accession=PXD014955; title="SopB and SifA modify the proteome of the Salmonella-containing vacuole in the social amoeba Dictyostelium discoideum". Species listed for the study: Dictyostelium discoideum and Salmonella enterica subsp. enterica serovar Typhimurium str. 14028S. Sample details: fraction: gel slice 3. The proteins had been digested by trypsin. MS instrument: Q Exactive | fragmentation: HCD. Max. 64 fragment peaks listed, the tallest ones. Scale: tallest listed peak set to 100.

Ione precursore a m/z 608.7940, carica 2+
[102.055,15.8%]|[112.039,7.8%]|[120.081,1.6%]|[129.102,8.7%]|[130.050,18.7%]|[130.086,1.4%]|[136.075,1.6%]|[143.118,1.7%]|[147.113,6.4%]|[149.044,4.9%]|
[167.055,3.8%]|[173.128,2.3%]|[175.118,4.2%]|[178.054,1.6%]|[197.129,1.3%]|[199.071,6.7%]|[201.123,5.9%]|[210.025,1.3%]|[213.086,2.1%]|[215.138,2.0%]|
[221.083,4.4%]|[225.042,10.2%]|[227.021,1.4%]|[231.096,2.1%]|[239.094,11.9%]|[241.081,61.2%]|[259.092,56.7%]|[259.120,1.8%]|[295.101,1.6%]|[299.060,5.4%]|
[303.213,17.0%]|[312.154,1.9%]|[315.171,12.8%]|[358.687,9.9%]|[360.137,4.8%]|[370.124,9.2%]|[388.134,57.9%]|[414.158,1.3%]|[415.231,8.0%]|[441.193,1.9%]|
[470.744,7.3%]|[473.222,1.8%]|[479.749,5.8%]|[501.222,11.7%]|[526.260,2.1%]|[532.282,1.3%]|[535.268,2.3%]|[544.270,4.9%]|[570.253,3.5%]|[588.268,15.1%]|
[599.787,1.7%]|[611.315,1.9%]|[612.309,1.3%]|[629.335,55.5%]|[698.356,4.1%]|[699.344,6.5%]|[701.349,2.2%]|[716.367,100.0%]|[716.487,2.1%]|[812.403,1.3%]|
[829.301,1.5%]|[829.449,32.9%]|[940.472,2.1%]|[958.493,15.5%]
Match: [Acetyl]-SEEISPNDRK (very high)
Explained intensity: 83% | Cleavages seen: 8 of 9 | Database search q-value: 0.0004 | Species: Dictyostelium discoideum
Explained peaks: 102.055 -> a1, 129.102 -> y1-H2O, 130.050 -> b1, 130.086 -> y1-NH3, 147.113 -> y1, 173.128 -> int IS-CO, 201.123 -> int IS, 231.096 -> a2, 241.081 -> b2-H2O, 259.092 -> b2, 303.213 -> y2, 315.171 -> y5²⁺, 358.687 -> y6²⁺, 360.137 -> a3, 370.124 -> b3-H2O, 388.134 -> b3, 414.158 -> int SPND, 415.231 -> y7²⁺, 470.744 -> y8-H2O²⁺, 473.222 -> a4, 479.749 -> y8²⁺, 501.222 -> b4, 532.282 -> y4, 535.268 -> y9-H2O²⁺, 544.270 -> y9²⁺, 599.787 -> prec-H2O²⁺, 612.309 -> y5-NH3, 629.335 -> y5, 698.356 -> y6-H2O, 699.344 -> y6-NH3, 716.367 -> y6, 829.449 -> y7, 958.493 -> y8